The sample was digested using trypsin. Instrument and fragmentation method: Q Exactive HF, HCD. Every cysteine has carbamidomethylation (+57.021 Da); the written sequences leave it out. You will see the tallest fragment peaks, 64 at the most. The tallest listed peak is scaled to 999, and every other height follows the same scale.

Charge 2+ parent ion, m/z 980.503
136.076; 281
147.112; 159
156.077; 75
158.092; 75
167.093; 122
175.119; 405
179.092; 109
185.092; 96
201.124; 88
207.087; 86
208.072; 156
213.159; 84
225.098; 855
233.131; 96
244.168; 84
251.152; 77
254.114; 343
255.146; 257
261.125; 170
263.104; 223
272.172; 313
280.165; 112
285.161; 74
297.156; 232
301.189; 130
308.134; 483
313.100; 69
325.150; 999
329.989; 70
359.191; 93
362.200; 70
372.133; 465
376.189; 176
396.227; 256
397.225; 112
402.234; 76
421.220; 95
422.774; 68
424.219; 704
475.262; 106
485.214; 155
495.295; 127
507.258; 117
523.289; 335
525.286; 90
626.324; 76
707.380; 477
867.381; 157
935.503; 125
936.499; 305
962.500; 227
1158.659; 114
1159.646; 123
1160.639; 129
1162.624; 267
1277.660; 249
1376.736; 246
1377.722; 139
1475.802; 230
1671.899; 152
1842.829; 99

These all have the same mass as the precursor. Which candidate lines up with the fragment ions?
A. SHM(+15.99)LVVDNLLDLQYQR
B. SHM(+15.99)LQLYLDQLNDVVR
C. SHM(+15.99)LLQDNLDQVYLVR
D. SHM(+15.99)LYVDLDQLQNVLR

SHM(+15.99)LVVDNLLDLQYQR, candidate A.

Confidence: 99%
Peak labels: imm. Y 136.08 | y1-17 158.09 | y1 175.12 | b2-18 207.09 | b2 225.10 | b3-64 308.13 | b3 372.13 | b4-64 421.22 | b4 485.21 | y5 707.38 | y7 935.50 | y9 1162.62 | y10 1277.66 | y11 1376.74 | y12 1475.80